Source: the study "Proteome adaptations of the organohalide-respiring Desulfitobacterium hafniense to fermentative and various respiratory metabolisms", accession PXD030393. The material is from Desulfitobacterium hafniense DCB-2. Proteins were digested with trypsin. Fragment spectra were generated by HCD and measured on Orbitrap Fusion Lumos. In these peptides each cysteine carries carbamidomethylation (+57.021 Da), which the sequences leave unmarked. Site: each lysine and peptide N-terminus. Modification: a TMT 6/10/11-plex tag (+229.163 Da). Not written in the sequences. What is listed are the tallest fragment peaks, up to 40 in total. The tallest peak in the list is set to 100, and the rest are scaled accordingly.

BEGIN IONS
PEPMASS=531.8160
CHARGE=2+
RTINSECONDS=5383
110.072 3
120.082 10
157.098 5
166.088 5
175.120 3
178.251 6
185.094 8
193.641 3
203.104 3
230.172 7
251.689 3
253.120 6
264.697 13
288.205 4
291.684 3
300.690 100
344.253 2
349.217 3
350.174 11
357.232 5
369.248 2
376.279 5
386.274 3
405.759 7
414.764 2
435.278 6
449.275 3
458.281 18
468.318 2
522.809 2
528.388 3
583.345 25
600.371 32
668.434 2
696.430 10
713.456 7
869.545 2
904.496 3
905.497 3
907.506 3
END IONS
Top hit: RVDIPSF
Reliability: high, 98%
Formula: C46[13C]4H80N11[15N]O13
Precursor mass error: +9.6 ppm
Matched intensity: 39%
Bonds covered: 5 of 6
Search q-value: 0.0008
Species: Desulfitobacterium hafniense
Matched peaks: 120.082 -> immonium F, 166.088 -> y1, 230.172 -> intact tag, 253.120 -> y2, 350.174 -> y3, 357.232 -> b4^2, 386.274 -> b1, 405.759 -> b5^2, 449.275 -> b6^2, 468.318 -> b2-NH3, 522.809 -> prec-H2O^2, 583.345 -> b3-NH3, 600.371 -> b3, 696.430 -> b4-NH3, 713.456 -> b4